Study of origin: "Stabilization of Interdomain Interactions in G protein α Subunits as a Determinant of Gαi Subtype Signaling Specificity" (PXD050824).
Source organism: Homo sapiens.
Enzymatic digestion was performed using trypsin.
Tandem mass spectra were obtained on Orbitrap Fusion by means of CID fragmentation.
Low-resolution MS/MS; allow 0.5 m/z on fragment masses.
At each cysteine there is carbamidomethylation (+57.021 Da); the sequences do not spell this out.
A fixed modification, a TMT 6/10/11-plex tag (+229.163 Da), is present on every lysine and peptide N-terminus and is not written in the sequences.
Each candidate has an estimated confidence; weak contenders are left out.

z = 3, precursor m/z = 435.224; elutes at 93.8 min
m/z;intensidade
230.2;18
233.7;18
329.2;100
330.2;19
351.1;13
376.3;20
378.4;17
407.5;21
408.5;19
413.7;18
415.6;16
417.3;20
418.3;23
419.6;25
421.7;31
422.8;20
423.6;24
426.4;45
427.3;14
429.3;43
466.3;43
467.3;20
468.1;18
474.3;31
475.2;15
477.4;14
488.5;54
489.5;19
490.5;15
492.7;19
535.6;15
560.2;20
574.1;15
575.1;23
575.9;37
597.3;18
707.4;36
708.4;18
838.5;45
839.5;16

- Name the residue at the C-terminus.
  Arginine, R.

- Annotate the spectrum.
  y3+ +PGR: 329.2
y4+ +H: 466.3
y4++: 233.7
y5+ +M: 597.3
b4+: 707.4
b5+ +M: 838.5
b6++ +H: 488.5
parent-H2O+++: 429.3
b4+ isotope: 708.4
b5+ isotope: 839.5

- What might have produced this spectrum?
  * GWSFMHPGR (prob. 0.95)

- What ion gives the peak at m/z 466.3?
  That peak, m/z 466.3, is y4+: the last 4 residues (HPGR), charge 1+.

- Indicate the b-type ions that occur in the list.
  b4, b5 and b6.

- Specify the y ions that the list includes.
  y3, y4 and y5.

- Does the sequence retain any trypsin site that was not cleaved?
  Zero missed sites.